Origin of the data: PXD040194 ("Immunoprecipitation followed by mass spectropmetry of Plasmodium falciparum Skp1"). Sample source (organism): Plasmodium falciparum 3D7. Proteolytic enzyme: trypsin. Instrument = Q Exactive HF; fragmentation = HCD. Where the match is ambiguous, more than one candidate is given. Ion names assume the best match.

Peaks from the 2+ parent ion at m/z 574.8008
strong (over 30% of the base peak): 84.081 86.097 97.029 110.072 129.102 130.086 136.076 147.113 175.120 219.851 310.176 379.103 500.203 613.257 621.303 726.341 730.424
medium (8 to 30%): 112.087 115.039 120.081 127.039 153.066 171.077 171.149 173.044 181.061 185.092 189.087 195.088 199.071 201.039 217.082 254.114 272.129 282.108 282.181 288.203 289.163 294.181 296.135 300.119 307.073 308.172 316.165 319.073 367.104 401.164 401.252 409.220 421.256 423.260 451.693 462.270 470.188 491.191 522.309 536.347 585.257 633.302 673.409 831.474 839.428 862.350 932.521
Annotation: 147.113 is y1+ +K, 310.176 is y2+ +Y, 423.260 is y3+ +I, 536.347 is y4+ +I, 673.409 is y5+ +H, 730.424 is y6+ +G, 831.474 is y7+ +T, 932.521 is y8+ +T, 217.082 is b2+ +[Formyl]-ST, 613.257 is b6+, 726.341 is b7+ +I, 839.428 is b8+ +I, 129.102 is y1-H2O+, 130.086 is y1-NH3+, 199.071 is b2-H2O+, 300.119 is b3-H2O+, 401.164 is b4-H2O+, 189.087 is a2+, 296.135 is internal TGH, 308.172 is internal GHI, 409.220 is internal TGHI, 421.256 is internal GHII, 84.081 is immonium K-NH3, 86.097 is immonium L/I, 110.072 is immonium H, 136.076 is immonium Y
Assignment: [Formyl]-STTTGHIIYK
Estimated confidence: 45%
Alternative assignments: S[Formyl]TTTGHIIYK, probability 20%; ST[Formyl]TTGHIIYK, probability 20%
From protein: Elongation factor 1-alpha (PF3D7_1357000, Q8I0P6)
Residues: 21-30
Observed mass: 1147.587 Da